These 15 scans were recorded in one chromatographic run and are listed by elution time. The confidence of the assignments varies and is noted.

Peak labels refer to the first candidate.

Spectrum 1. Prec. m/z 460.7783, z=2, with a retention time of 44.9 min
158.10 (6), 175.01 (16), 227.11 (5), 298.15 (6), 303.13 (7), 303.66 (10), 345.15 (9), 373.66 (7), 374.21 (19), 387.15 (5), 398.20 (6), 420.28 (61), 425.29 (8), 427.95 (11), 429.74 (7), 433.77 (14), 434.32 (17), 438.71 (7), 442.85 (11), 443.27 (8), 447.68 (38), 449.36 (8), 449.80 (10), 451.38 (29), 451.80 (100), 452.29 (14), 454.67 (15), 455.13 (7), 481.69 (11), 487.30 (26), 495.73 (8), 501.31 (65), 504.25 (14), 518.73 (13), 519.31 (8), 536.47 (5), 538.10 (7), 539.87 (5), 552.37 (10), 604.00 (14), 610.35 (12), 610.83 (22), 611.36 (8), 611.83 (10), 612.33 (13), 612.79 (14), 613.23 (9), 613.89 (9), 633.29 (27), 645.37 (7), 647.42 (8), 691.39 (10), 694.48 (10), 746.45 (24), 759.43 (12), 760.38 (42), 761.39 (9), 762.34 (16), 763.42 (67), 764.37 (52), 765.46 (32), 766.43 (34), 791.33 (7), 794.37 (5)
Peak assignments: none
Potential peptides: no reliable match

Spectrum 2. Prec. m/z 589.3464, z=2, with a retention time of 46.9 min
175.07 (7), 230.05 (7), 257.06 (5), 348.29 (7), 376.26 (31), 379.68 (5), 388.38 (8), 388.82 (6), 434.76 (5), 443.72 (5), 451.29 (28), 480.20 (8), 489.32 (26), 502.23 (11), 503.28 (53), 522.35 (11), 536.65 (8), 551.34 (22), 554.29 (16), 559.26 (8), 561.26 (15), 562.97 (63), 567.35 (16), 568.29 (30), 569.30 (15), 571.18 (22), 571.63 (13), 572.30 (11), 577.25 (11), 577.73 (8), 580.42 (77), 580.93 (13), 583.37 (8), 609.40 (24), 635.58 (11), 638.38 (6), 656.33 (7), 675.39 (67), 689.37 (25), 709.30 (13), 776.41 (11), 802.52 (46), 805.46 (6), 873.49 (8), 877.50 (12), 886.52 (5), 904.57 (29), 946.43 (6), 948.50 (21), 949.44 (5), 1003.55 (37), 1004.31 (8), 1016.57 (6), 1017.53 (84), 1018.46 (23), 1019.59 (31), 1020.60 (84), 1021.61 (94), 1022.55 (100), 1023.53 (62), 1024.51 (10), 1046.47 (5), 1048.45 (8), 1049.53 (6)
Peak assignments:
parent-H2O++ 580.42
b4 675.39
y4 503.28
y7 802.52
b7 1003.55
b1 376.26
b6 904.57
b2 489.32
y6 689.37
b5 776.41
y1 175.07
a1 348.29
b6-H2O 886.52
Potential peptides: {"[+304.2071]-ALGETQVR": "90%"}

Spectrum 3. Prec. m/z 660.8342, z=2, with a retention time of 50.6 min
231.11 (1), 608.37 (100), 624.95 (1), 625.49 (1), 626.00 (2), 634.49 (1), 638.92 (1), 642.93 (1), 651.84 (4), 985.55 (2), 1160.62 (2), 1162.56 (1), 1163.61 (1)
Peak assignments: none
Potential peptides: no confident match

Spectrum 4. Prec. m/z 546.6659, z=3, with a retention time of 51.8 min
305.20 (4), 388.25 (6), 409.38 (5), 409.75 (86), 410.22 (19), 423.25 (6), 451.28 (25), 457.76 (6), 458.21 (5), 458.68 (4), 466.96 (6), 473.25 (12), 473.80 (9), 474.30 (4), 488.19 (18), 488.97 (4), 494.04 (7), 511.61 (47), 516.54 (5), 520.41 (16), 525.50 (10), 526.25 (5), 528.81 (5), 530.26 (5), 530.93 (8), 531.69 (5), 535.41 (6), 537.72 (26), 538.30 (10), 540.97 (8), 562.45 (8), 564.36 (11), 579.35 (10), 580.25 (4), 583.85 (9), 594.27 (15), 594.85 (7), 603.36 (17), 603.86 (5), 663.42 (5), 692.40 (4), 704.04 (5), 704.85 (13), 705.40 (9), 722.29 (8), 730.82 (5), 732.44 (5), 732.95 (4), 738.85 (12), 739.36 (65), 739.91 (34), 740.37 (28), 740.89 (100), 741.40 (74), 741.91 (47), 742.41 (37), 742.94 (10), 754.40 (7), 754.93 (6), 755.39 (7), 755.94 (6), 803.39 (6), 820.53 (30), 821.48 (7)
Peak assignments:
b4++ 409.75
y4 820.53
y1 451.28
b7++ 594.27
y2 579.35
b5++ 473.80
parent-H2O+++ 540.97
y4 M+1 821.48
y2 M+1 580.25
y3 692.40
Potential peptides: {"[+304.2071]-LREDQLQK[+304.2071]": "55%"}

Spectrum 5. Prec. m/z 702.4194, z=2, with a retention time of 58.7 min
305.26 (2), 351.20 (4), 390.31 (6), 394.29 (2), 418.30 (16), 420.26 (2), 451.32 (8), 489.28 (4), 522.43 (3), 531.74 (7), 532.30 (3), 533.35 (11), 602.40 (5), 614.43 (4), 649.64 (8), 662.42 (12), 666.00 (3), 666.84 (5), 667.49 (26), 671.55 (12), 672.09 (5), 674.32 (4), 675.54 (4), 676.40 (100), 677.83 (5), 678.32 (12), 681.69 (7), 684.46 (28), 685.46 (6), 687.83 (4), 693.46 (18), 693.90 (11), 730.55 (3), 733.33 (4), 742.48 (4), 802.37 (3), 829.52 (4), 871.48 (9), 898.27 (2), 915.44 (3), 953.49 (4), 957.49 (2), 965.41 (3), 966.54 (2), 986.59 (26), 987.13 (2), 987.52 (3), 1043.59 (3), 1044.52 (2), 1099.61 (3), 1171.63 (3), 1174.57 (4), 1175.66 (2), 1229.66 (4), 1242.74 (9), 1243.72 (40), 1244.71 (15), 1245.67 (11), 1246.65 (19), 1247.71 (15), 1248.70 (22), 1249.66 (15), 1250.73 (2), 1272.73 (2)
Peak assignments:
y9 986.59
parent-H2O++ 693.46
b1 418.30
a1 390.31
b3 602.40
b9 1229.66
b2 489.28
y6 674.32
b5 829.52
y8 915.44
y7 802.37
b4 730.55
b6 957.49
Potential peptides: {"[+304.2071]-IAIQVQNGTR": "90%"}

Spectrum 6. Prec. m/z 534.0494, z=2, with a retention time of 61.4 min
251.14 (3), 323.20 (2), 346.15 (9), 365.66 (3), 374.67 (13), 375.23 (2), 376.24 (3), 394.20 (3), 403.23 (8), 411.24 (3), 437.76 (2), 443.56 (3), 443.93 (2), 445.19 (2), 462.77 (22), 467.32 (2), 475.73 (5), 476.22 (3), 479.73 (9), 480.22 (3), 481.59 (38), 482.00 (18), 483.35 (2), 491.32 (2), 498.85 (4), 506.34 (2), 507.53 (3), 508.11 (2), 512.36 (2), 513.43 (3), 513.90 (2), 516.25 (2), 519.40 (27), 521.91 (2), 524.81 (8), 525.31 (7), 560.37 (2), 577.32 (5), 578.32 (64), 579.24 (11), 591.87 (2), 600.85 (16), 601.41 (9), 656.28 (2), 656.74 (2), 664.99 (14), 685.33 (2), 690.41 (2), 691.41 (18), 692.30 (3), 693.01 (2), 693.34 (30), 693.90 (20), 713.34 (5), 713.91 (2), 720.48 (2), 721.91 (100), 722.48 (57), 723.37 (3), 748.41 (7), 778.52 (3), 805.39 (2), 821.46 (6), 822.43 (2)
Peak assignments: none
Potential peptides: no peptide assigned

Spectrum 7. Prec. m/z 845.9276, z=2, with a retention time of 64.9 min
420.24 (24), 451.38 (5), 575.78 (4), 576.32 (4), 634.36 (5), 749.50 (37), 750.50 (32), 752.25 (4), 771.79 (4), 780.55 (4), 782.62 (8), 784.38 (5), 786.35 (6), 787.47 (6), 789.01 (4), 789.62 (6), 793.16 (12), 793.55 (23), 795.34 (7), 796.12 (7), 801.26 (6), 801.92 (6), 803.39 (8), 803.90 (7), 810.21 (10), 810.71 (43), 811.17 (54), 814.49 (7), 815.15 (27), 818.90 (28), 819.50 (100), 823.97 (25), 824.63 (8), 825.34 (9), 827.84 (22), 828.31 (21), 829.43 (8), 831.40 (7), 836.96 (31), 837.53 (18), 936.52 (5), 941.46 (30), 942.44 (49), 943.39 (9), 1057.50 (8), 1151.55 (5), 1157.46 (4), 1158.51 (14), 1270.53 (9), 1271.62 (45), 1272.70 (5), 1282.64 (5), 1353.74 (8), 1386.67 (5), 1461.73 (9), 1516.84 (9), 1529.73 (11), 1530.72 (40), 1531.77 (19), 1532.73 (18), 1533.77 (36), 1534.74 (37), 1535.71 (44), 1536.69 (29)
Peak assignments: none
Potential peptides: unknown

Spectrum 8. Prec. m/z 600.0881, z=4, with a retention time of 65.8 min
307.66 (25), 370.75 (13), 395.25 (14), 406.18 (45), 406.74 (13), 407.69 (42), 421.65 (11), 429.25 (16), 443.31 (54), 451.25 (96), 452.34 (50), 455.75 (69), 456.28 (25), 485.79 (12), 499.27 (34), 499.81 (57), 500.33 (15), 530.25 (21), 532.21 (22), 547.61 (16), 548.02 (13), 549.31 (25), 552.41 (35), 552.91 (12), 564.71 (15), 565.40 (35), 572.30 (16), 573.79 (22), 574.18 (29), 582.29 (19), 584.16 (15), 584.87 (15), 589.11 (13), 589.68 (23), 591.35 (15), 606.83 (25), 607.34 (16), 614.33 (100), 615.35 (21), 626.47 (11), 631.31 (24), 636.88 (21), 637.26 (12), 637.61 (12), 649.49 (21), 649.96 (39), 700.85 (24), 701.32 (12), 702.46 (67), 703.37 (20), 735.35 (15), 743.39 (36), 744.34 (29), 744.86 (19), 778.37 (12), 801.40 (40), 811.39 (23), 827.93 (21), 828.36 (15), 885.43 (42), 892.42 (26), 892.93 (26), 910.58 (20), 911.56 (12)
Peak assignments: none
Potential peptides: no confident match

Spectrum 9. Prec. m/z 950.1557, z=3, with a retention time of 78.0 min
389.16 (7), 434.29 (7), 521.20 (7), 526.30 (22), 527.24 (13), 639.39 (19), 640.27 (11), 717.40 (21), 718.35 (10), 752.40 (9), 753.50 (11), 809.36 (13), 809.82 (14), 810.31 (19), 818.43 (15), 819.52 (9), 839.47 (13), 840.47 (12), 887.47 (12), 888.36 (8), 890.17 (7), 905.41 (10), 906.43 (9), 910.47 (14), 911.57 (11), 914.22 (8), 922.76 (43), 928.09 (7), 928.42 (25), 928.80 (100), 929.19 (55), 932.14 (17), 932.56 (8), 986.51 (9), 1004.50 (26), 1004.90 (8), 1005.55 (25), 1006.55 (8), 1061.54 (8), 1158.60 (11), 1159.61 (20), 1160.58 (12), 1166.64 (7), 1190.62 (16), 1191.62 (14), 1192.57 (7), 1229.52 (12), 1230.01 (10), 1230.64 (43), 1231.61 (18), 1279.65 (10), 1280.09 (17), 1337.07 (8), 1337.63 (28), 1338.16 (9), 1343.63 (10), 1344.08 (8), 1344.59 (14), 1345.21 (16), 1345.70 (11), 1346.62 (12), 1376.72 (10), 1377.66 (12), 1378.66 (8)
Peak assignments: none
Potential peptides: not identified

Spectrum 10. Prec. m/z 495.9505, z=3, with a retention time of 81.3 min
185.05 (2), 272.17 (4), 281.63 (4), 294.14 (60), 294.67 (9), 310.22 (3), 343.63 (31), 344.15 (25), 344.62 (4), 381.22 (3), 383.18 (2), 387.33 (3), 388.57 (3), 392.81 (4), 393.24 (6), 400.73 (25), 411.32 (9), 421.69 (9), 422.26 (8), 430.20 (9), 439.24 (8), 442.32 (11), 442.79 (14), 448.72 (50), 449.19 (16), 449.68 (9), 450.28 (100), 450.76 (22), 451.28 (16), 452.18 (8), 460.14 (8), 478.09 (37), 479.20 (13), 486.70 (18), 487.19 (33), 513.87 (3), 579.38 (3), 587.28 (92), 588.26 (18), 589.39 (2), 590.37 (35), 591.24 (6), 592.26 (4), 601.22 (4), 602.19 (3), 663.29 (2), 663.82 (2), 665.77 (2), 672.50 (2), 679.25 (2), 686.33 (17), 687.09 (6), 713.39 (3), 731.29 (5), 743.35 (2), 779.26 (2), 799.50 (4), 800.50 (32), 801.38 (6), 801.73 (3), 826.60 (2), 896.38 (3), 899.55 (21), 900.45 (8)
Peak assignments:
y7++ 448.72
b3 590.37
b5 800.50
y5++ 343.63
y5 686.33
b3 M+1 591.24
b5 M+1 801.38
y6 799.50
y7 896.38
Potential peptides: {"[+304.2071]-VEGPLPREER": "50%", "[+304.2071]-WVPIVPDEAR": "20%"}
The evidence is split between these peptides.

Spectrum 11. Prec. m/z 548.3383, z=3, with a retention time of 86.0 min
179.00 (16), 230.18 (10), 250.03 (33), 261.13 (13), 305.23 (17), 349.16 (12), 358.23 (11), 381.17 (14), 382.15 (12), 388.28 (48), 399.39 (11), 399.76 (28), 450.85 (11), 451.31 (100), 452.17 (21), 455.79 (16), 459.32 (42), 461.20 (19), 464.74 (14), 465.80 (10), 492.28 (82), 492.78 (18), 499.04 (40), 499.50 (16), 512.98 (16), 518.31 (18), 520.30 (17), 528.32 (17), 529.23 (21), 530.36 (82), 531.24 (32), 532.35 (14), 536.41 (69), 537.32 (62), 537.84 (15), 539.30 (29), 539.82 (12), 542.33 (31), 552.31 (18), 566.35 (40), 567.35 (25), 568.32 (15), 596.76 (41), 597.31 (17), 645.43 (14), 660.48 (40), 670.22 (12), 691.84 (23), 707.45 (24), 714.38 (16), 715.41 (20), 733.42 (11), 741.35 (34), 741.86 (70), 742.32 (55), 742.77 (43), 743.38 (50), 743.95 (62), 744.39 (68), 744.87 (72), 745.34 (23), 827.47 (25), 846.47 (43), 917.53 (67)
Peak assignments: none
Potential peptides: not identified

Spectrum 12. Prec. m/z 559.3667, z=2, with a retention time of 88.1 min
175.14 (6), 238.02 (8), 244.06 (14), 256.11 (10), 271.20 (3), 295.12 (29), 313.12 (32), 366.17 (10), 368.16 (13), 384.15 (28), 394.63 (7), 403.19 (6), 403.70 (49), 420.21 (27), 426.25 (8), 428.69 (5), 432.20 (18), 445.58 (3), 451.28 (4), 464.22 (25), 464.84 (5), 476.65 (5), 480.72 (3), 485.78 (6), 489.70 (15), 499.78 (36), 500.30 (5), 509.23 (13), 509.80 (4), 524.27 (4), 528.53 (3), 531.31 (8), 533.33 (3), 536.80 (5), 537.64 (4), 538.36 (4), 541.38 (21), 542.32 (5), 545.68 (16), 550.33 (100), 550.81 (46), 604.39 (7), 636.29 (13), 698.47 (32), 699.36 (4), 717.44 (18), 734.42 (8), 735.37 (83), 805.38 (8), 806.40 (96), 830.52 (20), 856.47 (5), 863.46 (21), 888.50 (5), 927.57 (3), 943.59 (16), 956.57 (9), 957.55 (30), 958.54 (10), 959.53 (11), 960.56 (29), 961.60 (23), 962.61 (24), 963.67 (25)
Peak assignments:
parent-H2O++ 550.33
y6 698.47
y3-NH3 384.15
b1 420.21
b5 830.52
b4 717.44
b6 943.59
b3 604.39
y1 175.14
y2-NH3 271.20
b2 533.33
Potential peptides: {"[+304.2071]-DLALLLR": "65%"}

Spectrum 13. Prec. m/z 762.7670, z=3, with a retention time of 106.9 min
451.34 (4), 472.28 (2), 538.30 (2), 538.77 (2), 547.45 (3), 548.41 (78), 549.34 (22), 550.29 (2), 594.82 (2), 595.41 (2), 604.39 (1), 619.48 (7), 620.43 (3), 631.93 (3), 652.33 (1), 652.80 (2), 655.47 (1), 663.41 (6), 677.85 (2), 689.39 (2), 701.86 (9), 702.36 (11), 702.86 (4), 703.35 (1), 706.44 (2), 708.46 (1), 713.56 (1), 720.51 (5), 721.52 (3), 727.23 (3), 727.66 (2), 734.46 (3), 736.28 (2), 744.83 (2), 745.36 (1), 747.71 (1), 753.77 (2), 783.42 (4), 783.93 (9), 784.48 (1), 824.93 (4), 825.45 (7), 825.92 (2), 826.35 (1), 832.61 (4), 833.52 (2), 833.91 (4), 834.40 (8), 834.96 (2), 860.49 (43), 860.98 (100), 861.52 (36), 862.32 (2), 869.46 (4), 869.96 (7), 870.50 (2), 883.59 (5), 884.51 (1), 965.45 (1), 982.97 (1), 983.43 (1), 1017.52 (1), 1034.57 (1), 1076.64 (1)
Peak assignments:
y2 548.41
b14-H2O++ 860.49
y2 M+1 549.34
b11++ 701.86
y3 619.48
y4 720.51
y5 883.59
b5 832.61
y1 451.34
y3 M+1 620.43
y4 M+1 721.52
b5 M+1 833.52
y5 M+1 884.51
Potential peptides: {"[+304.2071]-TVVEVGGEIDVYTAPK[+304.2071] selected as M+1": "90%"}

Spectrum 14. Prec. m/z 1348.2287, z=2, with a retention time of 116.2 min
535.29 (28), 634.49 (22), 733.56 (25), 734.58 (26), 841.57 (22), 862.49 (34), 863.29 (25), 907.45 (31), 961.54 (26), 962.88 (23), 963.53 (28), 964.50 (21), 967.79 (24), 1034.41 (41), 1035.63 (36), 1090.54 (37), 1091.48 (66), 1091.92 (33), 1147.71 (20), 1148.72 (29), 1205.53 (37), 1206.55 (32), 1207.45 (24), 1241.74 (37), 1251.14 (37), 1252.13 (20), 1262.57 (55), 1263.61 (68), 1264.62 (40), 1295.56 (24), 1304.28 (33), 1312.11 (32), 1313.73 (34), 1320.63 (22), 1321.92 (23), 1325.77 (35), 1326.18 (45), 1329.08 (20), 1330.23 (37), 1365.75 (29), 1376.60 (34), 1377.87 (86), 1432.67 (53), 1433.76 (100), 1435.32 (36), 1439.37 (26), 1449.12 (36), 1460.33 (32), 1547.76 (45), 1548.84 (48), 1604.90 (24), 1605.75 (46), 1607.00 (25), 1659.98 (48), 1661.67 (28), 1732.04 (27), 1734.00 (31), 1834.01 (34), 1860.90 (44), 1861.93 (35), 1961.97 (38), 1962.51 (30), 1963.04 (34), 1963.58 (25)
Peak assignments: none
Potential peptides: none found

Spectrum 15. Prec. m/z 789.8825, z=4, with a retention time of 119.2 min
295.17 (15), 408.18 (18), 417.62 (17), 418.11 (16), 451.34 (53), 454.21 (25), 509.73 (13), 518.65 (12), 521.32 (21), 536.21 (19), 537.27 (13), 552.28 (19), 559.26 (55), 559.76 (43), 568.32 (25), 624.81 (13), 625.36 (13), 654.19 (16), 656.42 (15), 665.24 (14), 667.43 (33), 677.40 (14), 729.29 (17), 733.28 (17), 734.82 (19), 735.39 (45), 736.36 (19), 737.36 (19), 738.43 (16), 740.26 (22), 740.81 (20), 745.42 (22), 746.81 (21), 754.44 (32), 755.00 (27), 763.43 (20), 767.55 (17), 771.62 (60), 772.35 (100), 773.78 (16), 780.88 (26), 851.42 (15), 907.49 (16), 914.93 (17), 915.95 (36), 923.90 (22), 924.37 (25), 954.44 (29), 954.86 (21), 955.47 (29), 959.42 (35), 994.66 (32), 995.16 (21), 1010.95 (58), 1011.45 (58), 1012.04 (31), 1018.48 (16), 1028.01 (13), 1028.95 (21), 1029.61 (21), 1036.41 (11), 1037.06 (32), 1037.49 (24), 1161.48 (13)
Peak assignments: none
Potential peptides: no confident match

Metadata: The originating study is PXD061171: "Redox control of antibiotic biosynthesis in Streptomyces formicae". The sample originates from Streptomyces formicae. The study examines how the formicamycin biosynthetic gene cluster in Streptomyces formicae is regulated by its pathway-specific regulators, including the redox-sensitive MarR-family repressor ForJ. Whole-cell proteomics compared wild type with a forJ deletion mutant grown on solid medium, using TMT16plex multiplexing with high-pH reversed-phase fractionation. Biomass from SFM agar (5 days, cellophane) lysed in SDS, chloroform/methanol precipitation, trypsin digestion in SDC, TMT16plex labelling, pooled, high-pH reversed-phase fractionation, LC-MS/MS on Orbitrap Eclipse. enzyme=trypsin. Data were collected with CID fragmentation on Orbitrap Eclipse. Fragment masses are of low resolution, good to about 0.5 m/z.